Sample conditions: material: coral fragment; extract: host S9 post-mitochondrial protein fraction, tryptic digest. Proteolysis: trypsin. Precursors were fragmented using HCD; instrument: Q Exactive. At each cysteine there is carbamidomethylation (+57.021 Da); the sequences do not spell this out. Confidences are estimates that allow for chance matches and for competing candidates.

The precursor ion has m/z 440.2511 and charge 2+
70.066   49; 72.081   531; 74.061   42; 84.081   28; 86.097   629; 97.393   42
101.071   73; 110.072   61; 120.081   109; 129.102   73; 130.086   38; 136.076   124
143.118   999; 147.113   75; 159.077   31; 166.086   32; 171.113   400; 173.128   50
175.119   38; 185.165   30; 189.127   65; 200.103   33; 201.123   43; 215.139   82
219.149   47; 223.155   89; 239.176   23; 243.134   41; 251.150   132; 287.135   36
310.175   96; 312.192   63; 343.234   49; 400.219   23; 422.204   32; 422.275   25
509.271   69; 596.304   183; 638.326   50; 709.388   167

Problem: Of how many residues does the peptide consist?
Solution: 8 residues.

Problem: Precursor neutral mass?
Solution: 878.488 Da, from (m/z − 1.00728) × 2.

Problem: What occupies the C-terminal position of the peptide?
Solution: K = lysine.

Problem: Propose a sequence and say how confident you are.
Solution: AVLSAQYK [0.99]

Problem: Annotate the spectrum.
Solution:
* 72.081 = immonium V
* 84.081 = immonium K-NH3
* 86.097 = immonium L/I
* 101.071 = immonium Q
* 129.102 = y1-H2O
* 130.086 = y1-NH3
* 136.076 = immonium Y
* 143.118 = a2
* 147.113 = y1
* 159.077 = internal SA
* 171.113 = b2
* 173.128 = internal LS-CO
* 200.103 = internal AQ
* 201.123 = internal LS
* 287.135 = internal SAQ
* 310.175 = y2
* 400.219 = internal LSAQ
* 509.271 = y4
* 596.304 = y5
* 709.388 = y6

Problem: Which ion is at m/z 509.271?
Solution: m/z 509.271 is assigned as y4, that is, the last 4 residues (AQYK), charge 1+.

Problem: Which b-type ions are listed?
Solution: b2.

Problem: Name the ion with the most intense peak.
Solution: You are looking at a2 at m/z 143.118, which corresponds to the first 2 residues (AV), charge 1+, minus CO.